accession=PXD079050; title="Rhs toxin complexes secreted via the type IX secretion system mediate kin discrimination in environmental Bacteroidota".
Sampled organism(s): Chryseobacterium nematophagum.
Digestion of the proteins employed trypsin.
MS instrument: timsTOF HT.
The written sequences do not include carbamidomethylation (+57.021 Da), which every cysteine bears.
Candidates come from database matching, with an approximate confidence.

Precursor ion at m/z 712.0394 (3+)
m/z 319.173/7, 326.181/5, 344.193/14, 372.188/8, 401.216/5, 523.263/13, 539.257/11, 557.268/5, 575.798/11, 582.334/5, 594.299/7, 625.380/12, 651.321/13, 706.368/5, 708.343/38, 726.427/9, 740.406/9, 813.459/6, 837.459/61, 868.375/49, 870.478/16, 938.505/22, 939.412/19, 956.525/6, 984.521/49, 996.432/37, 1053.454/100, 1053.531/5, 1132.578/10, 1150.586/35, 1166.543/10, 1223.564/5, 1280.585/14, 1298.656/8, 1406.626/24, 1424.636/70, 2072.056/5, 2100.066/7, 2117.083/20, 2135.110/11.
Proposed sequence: RLNLGATSGNPDTPSAGIHGAK [90%]
PTMs: none
Chemical formula: C89H148N30O31
Calculated mass: 2133.0927 Da
Error: +1.7 ppm
From protein: Uncharacterized protein (D1632_15980, A0A3M7L8X8)
Residues: 481-502
Species: Chryseobacterium nematophagum
Order not fixed by the main ion series: R1-A6, S15-A16, G17-K22
Fragment ions: 582.334: y6, 740.406: y8 +SA, 837.459: y9 +P, 938.505: y10 +T, 1053.531: y11 +D, 1150.586: y12 +P, 575.798: y12²⁺, 625.380: b6, 726.427: b7 +T, 813.459: b8 +S, 870.478: b9 +G, 984.521: b10 +N, 1132.578: y12-H2O, 956.525: a10, 706.368: precursor-NH3³⁺